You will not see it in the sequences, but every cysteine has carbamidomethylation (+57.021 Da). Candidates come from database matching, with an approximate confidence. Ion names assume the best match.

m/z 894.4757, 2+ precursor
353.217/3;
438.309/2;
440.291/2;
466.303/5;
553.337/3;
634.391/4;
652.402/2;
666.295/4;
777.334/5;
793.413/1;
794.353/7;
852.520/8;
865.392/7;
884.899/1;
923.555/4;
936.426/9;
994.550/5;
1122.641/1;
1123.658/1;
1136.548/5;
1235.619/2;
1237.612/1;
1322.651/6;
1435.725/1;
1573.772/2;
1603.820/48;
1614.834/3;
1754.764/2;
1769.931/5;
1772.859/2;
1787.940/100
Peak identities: 666.295 (y6), 794.353 (y7 +Q), 865.392 (y8 +A), 936.426 (y9 +A), 1136.548 (y10 +K(lac)), 1235.619 (y11 +V), 1322.651 (y12 +S), 1435.725 (y13 +L), 1603.820 (y15 +PA), 353.217 (b4), 466.303 (b5 +L), 553.337 (b6 +S), 652.402 (b7 +V), 852.520 (b8 +K(lac)), 923.555 (b9 +A), 1122.641 (b11 +AQ), 777.334 (y7-NH3), 793.413 (y15-H2O^2+), 634.391 (b7-H2O), 438.309 (a5), 1787.940 (prec)
Rank 1: LAPALSVK(lac)AAQTSDSEK
ID confidence: probable
Runners-up: none in contention
Chemical formula: C76H130N20O29
Calculated monoisotopic mass: 1786.9313 Da
Error: +3.1 ppm
Explained intensity: 90%
Cleavages seen: 9 of 16
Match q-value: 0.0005
Precursor neutral mass: 1786.937 Da
Order taken from the database: L1-A2, P3-A4, T12-K17

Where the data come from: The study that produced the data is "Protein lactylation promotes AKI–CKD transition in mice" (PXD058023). The origin of the sample is Mus musculus. Recorded for this sample: material: kidney. Protein digestion was performed with trypsin. Measurements were performed with timsTOF Pro as the instrument. Fragment peaks have been charge-reduced to 1+ wherever their charge could be determined.